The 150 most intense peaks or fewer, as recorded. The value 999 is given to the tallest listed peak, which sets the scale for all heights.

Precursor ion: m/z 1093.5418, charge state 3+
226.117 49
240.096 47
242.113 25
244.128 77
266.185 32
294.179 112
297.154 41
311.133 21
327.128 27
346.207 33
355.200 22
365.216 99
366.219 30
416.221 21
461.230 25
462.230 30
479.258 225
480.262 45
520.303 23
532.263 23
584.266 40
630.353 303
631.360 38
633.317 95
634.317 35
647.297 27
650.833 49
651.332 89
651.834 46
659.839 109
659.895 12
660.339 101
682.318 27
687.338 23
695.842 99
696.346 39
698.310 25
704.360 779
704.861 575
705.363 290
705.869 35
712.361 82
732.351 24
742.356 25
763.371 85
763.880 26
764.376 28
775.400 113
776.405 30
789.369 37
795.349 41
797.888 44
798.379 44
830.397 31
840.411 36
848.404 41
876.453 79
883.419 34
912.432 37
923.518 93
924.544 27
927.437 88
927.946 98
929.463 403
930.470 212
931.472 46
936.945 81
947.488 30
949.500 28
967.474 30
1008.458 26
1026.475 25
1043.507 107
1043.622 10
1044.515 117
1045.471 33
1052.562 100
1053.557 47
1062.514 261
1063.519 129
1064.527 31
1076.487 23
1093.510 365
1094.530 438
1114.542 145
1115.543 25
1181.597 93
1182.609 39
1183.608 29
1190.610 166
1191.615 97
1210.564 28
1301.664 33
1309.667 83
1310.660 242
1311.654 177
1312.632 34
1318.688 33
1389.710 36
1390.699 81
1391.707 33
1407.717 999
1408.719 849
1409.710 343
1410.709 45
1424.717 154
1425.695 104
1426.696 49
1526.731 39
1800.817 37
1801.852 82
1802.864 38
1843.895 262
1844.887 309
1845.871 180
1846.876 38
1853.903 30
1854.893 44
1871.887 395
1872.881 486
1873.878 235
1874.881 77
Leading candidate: LTTGTRPPVEEQDTSTSAPPVANPQATADKQA
Match confidence: 99%
Other candidates: nothing close
PTMs: none
Formula: C137H224N40O53
Calculated mass: 3277.6062 Da
Share of listed intensity explained: 64%
Backbone bonds with an ion: 17 of 31
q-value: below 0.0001
From protein: Thylakoid membrane protein (PHATRDRAFT_48524, B7G7J9)
Residues: 269-300
Observed mass: 3277.604 Da
Residues whose order the peaks leave open: L1-R6, P7-V9, S15-A18, P20-V21, P24-Q25, K30-A32
Peak labels:
y3+ 346.207
y4+ 461.230
y5+ 532.263
y6+ 633.317
y7+ 704.360
y9+ 929.463
y10+ 1043.507
y11+ 1114.542
y13+ 1310.660
y14+ 1407.717
y19+ 1854.893
b6+ 630.353
b9+ 923.518
b10+ 1052.562
b11+ 1181.597
b12+ 1309.667
b14++ 763.371
b18+ 1871.887
y9-NH3+ 912.432
y10-NH3+ 1026.475
y14-H2O+ 1389.710
y14-NH3+ 1390.699
y14-NH3++ 695.842
b4-H2O+ 355.200
b15-H2O++ 797.888
b15-NH3++ 798.379
b16-H2O++ 848.404
b18-H2O++ 927.437
a18+ 1843.895
internal PQ 226.117
internal DK 244.128
internal PPV 294.179
internal PQA 297.154
internal APPV 365.216
internal TGTR 416.221
internal PPVAN 479.258
internal PQATAD 584.266
internal APPV 13C 366.219
internal PPVAN 13C 480.262
b6+ 13C 631.360
y6+ 13C 634.317
y14-NH3++ 13C 696.346
y7+ 13C 705.363
b14++ 13C 763.880
b14++ 13C2 764.376
b18-H2O++ 13C 927.946
y9+ 13C 930.470
y9+ 13C2 931.472
y10+ 13C 1044.515
b10+ 13C 1053.557
y11+ 13C 1115.543
b11+ 13C 1182.609
b11+ 13C2 1183.608
y13+ 13C 1311.654
y14-NH3+ 13C 1391.707
y14+ 13C 1408.719
a18+ 13C 1844.887
b18+ 13C 1872.881
b18+ 13C2 1873.878
b18+ 13C3 1874.881

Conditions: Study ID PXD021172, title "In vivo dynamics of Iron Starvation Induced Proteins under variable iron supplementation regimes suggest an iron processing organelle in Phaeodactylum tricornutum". Sample species: Phaeodactylum tricornutum. Cells grown in Mf medium, then 3 days iron-deficient ± 1 µM Ga(III)-DFCH; sonication with digitonin, acetone precipitation, trypsin digestion, ZipTip desalting; nanoLC C18 50 cm, 2 h gradient, Q Exactive Plus, HCD Top20 DDA. Experimental condition: material: cells. The digest was prepared with trypsin. The instrument was Q Exactive Plus.